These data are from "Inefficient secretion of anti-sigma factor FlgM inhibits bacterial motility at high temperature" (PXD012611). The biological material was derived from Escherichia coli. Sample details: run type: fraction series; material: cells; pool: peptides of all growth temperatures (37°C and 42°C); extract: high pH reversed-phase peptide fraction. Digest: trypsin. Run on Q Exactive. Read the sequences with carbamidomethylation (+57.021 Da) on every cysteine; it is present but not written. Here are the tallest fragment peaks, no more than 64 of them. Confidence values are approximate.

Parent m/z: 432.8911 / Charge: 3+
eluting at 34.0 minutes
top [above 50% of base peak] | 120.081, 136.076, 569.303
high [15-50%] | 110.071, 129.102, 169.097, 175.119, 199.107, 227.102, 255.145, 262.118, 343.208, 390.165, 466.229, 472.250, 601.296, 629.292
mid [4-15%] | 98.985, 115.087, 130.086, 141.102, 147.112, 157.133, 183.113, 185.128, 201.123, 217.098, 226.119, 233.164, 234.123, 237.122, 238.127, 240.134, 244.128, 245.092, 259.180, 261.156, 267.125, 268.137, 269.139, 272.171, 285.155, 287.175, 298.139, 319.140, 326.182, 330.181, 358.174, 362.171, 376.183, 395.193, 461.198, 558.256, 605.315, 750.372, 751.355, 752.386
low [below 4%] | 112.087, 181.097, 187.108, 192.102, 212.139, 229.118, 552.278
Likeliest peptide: APAPEYVPEAPR - very strong
PTMs: none; Chemical formula: C59H89N15O18; Calculated monoisotopic mass: 1295.6510 Da; Mass error: +0.4 ppm; Explained intensity: 60%; Bonds covered: 9 of 11; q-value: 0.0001; Residues whose order the peaks leave open: A1-P2, P4-E5
Explained peaks: y1 at 175.119, y2 at 272.171, y3 at 343.208, y4 at 472.250, y5 at 569.303, y5++ at 285.155, b2 at 169.097, b3 at 240.134, b5 at 466.229, b6 at 629.292, y2-NH3 at 255.145, y3-NH3 at 326.182, y5-NH3 at 552.278, a2 at 141.102, a3 at 212.139, a6 at 601.296, int PE-CO at 199.107, int PE at 227.102, int APE at 298.139, int PEY at 390.165, int PAPE at 395.193, int PAPEY at 558.256, imm. R-NH3 at 112.087, imm. Y at 136.076